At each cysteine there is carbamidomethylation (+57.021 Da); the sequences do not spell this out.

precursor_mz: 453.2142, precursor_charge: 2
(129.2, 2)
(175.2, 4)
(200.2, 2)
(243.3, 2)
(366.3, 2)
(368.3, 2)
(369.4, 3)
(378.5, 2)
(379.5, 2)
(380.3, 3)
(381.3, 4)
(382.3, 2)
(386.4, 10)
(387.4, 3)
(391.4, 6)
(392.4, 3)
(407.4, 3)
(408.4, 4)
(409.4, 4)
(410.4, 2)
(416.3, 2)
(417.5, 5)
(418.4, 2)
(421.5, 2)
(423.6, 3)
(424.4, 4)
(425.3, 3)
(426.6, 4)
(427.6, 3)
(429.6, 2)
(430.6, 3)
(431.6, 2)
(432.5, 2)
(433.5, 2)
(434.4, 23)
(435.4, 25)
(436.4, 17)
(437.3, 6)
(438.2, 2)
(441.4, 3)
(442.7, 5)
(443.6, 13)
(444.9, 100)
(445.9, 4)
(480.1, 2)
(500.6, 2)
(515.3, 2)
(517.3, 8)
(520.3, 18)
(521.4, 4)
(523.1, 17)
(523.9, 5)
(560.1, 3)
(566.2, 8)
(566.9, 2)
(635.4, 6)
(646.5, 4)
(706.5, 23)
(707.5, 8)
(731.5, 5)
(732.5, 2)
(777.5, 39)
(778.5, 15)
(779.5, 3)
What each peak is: y3 +DEK at 391.4, y4 +E at 520.3, y5 +D at 635.4, y6 +A at 706.5, y7 +A at 777.5, b4 at 386.4, y1-H2O at 129.2, b4-NH3 at 369.4, a3 at 243.3, a7 at 731.5, b4 iso1 at 387.4, y4 iso1 at 521.4, y6 iso1 at 707.5, y7 iso1 at 778.5
Proposed sequence: KAADEDEK (almost certain)
Theoretical neutral mass: 904.4138 Da
Species: Homo sapiens
Order taken from the database: D6-K8

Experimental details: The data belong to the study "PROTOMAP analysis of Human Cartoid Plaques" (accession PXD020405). Derived from Homo sapiens. Experimental condition: material: carotid atherosclerotic plaque tissue; clinical group: carotid atherosclerosis; method: SDS-PAGE in-gel tryptic digest, label-free LC-MS/MS; fraction: gel band 14. Proteins were digested with trypsin. The technique used to fragment the peptides was CID. Fragments were measured at unit resolution, so match them within 0.5 m/z.